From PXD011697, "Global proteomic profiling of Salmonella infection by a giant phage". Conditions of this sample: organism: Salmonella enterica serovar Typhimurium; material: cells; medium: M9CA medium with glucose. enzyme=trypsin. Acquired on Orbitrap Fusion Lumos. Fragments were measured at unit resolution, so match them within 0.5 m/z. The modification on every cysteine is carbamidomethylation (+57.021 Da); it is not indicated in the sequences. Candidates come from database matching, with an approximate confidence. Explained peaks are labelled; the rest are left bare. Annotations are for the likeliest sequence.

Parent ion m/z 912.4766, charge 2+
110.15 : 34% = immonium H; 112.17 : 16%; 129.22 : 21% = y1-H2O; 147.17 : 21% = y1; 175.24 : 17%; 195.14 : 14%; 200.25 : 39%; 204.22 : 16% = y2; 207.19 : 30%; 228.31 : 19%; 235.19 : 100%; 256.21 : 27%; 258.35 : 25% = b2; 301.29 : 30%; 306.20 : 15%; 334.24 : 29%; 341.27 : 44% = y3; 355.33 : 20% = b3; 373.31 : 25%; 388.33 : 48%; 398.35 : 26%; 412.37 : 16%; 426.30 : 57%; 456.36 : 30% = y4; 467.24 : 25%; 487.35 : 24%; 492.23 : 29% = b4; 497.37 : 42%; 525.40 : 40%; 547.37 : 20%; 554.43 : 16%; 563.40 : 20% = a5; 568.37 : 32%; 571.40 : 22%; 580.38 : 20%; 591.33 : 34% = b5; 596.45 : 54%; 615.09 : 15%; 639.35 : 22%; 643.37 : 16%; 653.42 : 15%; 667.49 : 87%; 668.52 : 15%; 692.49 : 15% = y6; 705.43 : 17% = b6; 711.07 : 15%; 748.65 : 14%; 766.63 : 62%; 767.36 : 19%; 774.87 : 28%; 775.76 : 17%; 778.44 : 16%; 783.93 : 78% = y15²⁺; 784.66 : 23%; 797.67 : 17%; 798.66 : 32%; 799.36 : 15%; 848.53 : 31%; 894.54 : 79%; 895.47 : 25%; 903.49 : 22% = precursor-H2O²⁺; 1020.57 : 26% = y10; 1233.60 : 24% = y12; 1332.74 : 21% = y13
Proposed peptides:
1. TK(+27.99)PHVNVGTIGHVDHGK - tentative
2. (+27.99)-TKPHVNVGTIGHVDHGK - tentative